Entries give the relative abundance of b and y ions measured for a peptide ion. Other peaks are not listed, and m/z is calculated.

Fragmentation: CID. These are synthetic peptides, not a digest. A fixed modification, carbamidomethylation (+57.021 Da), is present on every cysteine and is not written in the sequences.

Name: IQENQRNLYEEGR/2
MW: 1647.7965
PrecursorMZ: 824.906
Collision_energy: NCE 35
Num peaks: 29
232.140 11 y2
242.150 5 b2
361.183 62 y3
371.193 7 b3
385.201 1 b6 2+
485.235 7 b4
490.226 19 y4
518.762 3 y8 2+
580.296 1 b9 2+
582.791 13 y9 2+
613.294 9 b5
639.813 100 y10 2+
653.289 42 y5
704.334 16 y11 2+
709.339 5 b11 2+
766.373 38 y6
768.363 18 y12 2+
769.395 36 b6
880.416 59 y7
883.438 20 b7
996.522 25 b8
1036.517 3 y8
1159.585 37 b9
1164.576 1 y9
1278.619 1 y10
1288.628 89 b10
1407.661 1 y11
1417.671 83 b11
1474.692 19 b12

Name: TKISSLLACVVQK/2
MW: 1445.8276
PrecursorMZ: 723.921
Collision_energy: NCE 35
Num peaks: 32
230.150 14 b2
275.171 7 y2
343.234 26 b3
352.692 1 y6 2+
372.237 1 b7 2+
374.240 12 y3
407.755 1 b8 2+
409.234 1 y7 2+
430.266 12 b4
465.776 2 y8 2+
473.308 12 y4
509.292 1 y9 2+
517.298 15 b5
537.305 1 b10 2+
552.808 1 y10 2+
609.350 2 y11 2+
630.382 40 b6
633.339 46 y5
650.868 2 b12 2+
673.397 12 y12 2+
704.376 95 y6
743.466 41 b7
814.503 30 b8
817.460 86 y7
930.544 33 y8
974.534 12 b9
1017.576 34 y9
1073.602 20 b10
1104.608 100 y10
1172.671 27 b11
1217.692 87 y11
1300.729 21 b12

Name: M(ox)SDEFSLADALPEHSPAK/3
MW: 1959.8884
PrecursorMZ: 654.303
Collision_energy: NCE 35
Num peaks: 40
201.621 1 y4 2+
218.150 1 y2
235.075 6 b2
270.150 1 y5 2+
315.203 4 y3
350.102 5 b3
402.235 5 y4
439.740 8 y8 2+
475.259 11 y9 2+
479.144 8 b4
539.294 4 y5
568.291 15 y11 2+
626.213 7 b5
668.336 33 y6
668.349 33 y13 2+
713.245 3 b6
741.883 42 y14 2+
765.389 93 y7
780.338 2 b14 2+
806.404 23 y15 2+
823.854 1 b15 2+
826.329 4 b7
863.918 100 y16 2+
872.380 1 b16 2+
878.473 8 y8
897.366 2 b8
907.899 45 b17 2+
949.510 6 y9
1012.393 7 b9
1064.537 5 y10
1083.430 11 b10
1135.574 3 y11
1196.514 2 b11
1248.658 1 y12
1293.567 1 b12
1335.690 1 y13
1422.609 1 b13
1482.759 1 y14
1611.801 1 y15
1646.700 1 b15

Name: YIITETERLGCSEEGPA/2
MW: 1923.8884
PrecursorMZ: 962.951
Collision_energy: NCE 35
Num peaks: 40
277.155 2 b2
373.172 9 y4
390.239 3 b3
491.286 2 b4
502.214 7 y5
503.764 1 b8 2+
538.245 1 y10 2+
560.306 1 b9 2+
589.246 25 y6
602.767 7 y11 2+
620.329 15 b5
653.291 1 y12 2+
712.348 3 b12 2+
721.377 6 b6
749.277 32 y7
768.336 18 y14 2+
776.869 5 b13 2+
806.299 73 y8
824.878 28 y15 2+
841.391 23 b14 2+
850.419 19 b7
869.901 33 b15 2+
881.420 7 y16 2+
918.428 19 b16 2+
919.383 43 y9
1006.520 49 b8
1075.484 19 y10
1119.604 100 b9
1176.626 50 b10
1204.526 10 y11
1305.574 23 y12
1336.657 36 b11
1423.689 16 b12
1434.617 9 y13
1535.664 10 y14
1552.731 28 b13
1648.748 3 y15
1681.774 29 b14
1738.795 29 b15
1761.832 1 y16

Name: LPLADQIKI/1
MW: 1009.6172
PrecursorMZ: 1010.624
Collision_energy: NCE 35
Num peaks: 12
324.228 2 b3
373.281 1 y3
395.265 5 b4
501.340 10 y4
510.292 19 b5
616.366 11 y5
638.351 64 b6
687.404 21 y6
751.435 100 b7
800.488 12 y7
879.530 67 b8
897.540 31 y8

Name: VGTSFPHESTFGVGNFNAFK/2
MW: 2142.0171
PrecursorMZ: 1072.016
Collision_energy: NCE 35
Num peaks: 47
345.177 1 b4
365.218 3 y3
479.261 6 y4
492.245 2 b5
522.243 1 b10 2+
589.298 4 b6
601.304 2 y11 2+
624.288 2 b12 2+
626.330 7 y5
702.333 1 b14 2+
709.341 2 y13 2+
726.357 9 b7
740.373 7 y6
759.355 4 b15 2+
777.870 21 y14 2+
797.394 54 y7
826.397 100 y15 2+
832.889 4 b16 2+
855.400 30 b8
896.462 12 y8
899.931 17 y16 2+
925.429 15 b18 2+
942.432 13 b9
943.447 22 y17 2+
953.484 41 y9
993.971 10 y18 2+
998.963 10 b19 2+
1022.482 13 y19 2+
1043.479 18 b10
1100.552 26 y10
1190.548 26 b11
1201.600 25 y11
1247.569 10 b12
1288.632 56 y12
1346.638 45 b13
1403.659 6 b14
1417.675 31 y13
1517.702 7 b15
1554.734 13 y14
1651.786 65 y15
1664.770 8 b16
1778.813 4 b17
1798.855 2 y16
1849.850 7 b18
1885.887 1 y17
1986.934 1 y18
1996.919 2 b19

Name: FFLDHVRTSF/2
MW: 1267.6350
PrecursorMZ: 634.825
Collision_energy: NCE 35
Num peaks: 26
253.118 7 y2
295.144 57 b2
305.171 1 y5 2+
330.661 1 b5 2+
354.166 4 y3
373.701 36 y6 2+
380.195 1 b6 2+
408.228 8 b3
431.214 18 y7 2+
458.245 15 b7 2+
487.756 100 y8 2+
508.769 19 b8 2+
510.267 90 y4
523.255 19 b4
552.285 59 b9 2+
561.291 100 y9 2+
609.336 71 y5
660.314 26 b5
746.394 100 y6
759.382 46 b6
861.421 94 y7
915.484 15 b7
974.505 81 y8
1016.531 4 b8
1103.563 4 b9
1121.574 3 y9

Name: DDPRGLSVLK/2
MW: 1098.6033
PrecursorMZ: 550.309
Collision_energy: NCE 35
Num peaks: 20
231.061 1 b2
260.197 1 y2
328.114 1 b3
359.265 1 y3
371.180 1 b7 2+
386.756 1 y7 2+
420.714 1 b8 2+
435.282 100 y8 2+
446.297 1 y4
477.256 1 b9 2+
484.215 1 b4
492.795 2 y9 2+
541.237 1 b5
559.381 1 y5
616.403 1 y6
654.321 1 b6
741.353 1 b7
840.421 1 b8
869.557 1 y8
953.505 1 b9

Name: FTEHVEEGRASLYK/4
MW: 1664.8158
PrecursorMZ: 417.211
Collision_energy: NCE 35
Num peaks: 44
147.113 1 y1
212.134 1 y3 2+
246.482 1 y6 3+
249.123 6 b2
258.116 1 b4 2+
265.489 1 y7 3+
291.168 1 y5 2+
307.650 1 b5 2+
308.503 1 y8 3+
310.176 1 y2
362.505 1 b9 3+
369.219 1 y6 2+
372.172 2 b6 2+
378.166 1 b3
384.540 7 y10 3+
397.730 18 y7 2+
415.195 1 b11 3+
423.260 1 y3
430.226 11 y11 3+
436.693 1 b7 2+
462.251 7 y8 2+
465.204 1 b8 2+
473.241 38 y12 3+
506.923 100 y13 3+
507.244 100 b13 3+
510.292 58 y4
515.225 3 b4
526.772 8 y9 2+
543.254 1 b9 2+
576.306 8 y10 2+
581.329 1 y5
614.293 1 b5
622.289 1 b11 2+
644.836 6 y11 2+
678.831 5 b12 2+
709.357 1 y12 2+
737.430 1 y6
743.336 1 b6
760.362 1 b13 2+
794.452 1 y7
872.378 1 b7
923.495 1 y8
1052.537 1 y9
1243.570 1 b11

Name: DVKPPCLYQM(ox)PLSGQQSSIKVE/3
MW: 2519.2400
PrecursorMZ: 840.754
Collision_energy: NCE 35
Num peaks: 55
247.129 4 y2
269.155 1 b5 2+
288.174 1 y5 2+
343.198 4 b3
375.224 26 y3
395.719 1 y7 2+
405.713 1 b7 2+
440.250 3 b4
459.748 1 y8 2+
487.244 1 b8 2+
488.259 7 y9 2+
488.308 7 y4
531.775 2 y10 2+
537.303 1 b5
551.273 3 b9 2+
575.340 8 y5
588.317 1 y11 2+
624.791 17 b10 2+
636.843 40 y12 2+
662.372 16 y6
673.318 1 b11 2+
697.334 5 b6
710.361 23 y13 2+
729.860 15 b12 2+
773.376 16 b13 2+
774.390 19 y14 2+
790.430 7 y7
810.418 16 b7
855.922 8 y15 2+
865.916 9 b15 2+
912.464 5 y16 2+
918.489 6 y8
929.945 11 b16 2+
973.461 18 b17 2+
973.481 18 b8
975.511 25 y9
992.479 4 y17 2+
1016.977 12 b18 2+
1062.543 28 y10
1073.519 67 b19 2+
1089.532 100 y19 2+
1101.540 11 b9
1137.567 53 b20 2+
1153.580 12 y20 2+
1175.627 3 y11
1187.101 9 b21 2+
1248.575 17 b10
1272.679 37 y12
1345.628 1 b11
1419.715 4 y13
1458.712 3 b12
1545.744 1 b13
1547.773 2 y14
1602.766 1 b14
1710.837 1 y15

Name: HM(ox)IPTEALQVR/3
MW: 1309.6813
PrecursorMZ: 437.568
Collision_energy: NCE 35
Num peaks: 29
143.054 1 b2 2+
175.119 7 y1
201.627 3 y3 2+
248.123 2 b4 2+
258.169 17 y4 2+
274.187 29 y2
285.102 4 b2
293.687 28 y5 2+
298.647 12 b5 2+
358.208 7 y6 2+
363.168 19 b6 2+
398.687 57 b7 2+
402.246 100 y3
455.229 59 b8 2+
457.259 4 y8 2+
495.238 2 b4
515.330 56 y4
519.258 13 b9 2+
568.792 15 b10 2+
586.367 41 y5
587.318 16 y10 2+
596.286 11 b5
715.410 10 y6
725.329 28 b6
796.366 26 b7
816.457 1 y7
909.450 1 b8
913.510 1 y8
1037.508 1 b9

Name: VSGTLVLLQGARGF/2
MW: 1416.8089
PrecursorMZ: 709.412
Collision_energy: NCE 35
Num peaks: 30
223.108 1 y2
244.129 1 b3
345.177 1 b4
379.209 16 y3
431.251 1 y8 2+
450.246 7 y4
458.261 8 b5
480.785 1 y9 2+
507.267 38 y5
537.327 1 y10 2+
557.329 11 b6
598.362 100 b12 2+
616.362 1 y12 2+
626.872 25 b13 2+
635.326 24 y6
659.878 1 y13 2+
670.413 11 b7
748.410 24 y7
783.497 13 b8
861.494 29 y8
911.556 23 b9
960.562 16 y9
968.578 5 b10
1039.615 13 b11
1073.647 4 y10
1174.694 1 y11
1195.716 5 b12
1231.716 1 y12
1252.737 2 b13
1318.748 1 y13

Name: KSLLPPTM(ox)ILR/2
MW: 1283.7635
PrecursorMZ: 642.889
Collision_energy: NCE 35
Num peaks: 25
216.134 2 b2
270.181 1 b5 2+
288.203 1 y2
325.189 1 y5 2+
329.218 4 b3
369.231 1 b7 2+
373.715 1 y6 2+
401.287 1 y3
422.241 9 y7 2+
442.302 31 b4
499.291 2 b9 2+
535.326 1 y9 2+
539.355 2 b5
548.323 3 y4
636.408 2 b6
649.370 1 y5
737.456 1 b7
746.423 5 y6
843.476 100 y7
884.491 1 b8
956.560 7 y8
997.575 1 b9
1069.644 4 y9
1110.659 3 b10
1156.676 12 y10